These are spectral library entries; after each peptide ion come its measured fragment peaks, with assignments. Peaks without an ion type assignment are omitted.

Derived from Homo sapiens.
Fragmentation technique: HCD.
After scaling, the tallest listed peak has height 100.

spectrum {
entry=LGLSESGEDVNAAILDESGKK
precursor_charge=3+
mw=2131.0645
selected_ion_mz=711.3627
mz | Abund % | ion
129.103 | 37 | y1-H2O
130.087 | 4 | y1-NH3
143.118 | 9 | a2
171.114 | 25 | b2
183.114 | 8 | LS-H2O internal
186.125 | 9 | GK internal
187.072 | 4 | GE internal
189.089 | 4 | SE-CO internal
199.072 | 8 | SE-H2O internal
201.125 | 21 | LS internal
217.083 | 20 | SE internal
240.135 | 9 | GLS-H2O internal
245.078 | 12 | ED internal
258.146 | 12 | GLS internal
274.104 | 6 | ESG internal
275.209 | 5 | y2
284.088 | 5 | GED-H2O internal
302.100 | 21 | GED internal
304.117 | 7 | SES internal
332.231 | 6 | y3
389.132 | 33 | SGED internal
419.264 | 33 | y4
530.299 | 10 | y5-H2O
548.306 | 50 | y5
663.339 | 54 | y6
776.418 | 100 | y7
816.920 | 22 | y16++
870.396 | 8 | b9-H2O
889.506 | 62 | y8
960.539 | 65 | y9
1031.571 | 39 | y10
1145.625 | 58 | y11
1244.700 | 12 | y12
}
Conf.: confident, 98%

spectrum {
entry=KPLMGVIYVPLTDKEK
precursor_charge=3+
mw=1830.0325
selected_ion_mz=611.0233
mz | Abund % | ion
129.103 | 15 | y1-H2O
130.087 | 3 | y1-NH3
136.077 | 48 | imm. Y
147.114 | 2 | y1
276.158 | 3 | y2
310.213 | 7 | VPL internal
339.240 | 2 | b3
404.254 | 4 | y3
406.732 | 7 | y7-H2O++
415.737 | 40 | y7++
427.224 | 7 | PLTD internal
470.284 | 2 | b4
498.277 | 9 | y13+++
527.305 | 2 | b5
620.328 | 22 | y5
626.371 | 23 | b6
684.358 | 7 | PLTDKE internal
733.414 | 15 | y6
739.456 | 44 | b7
812.455 | 3 | y7-H2O
830.467 | 100 | y7
902.521 | 51 | b8
929.533 | 4 | y8
1001.592 | 16 | b9
}
Conf.: confident, 99%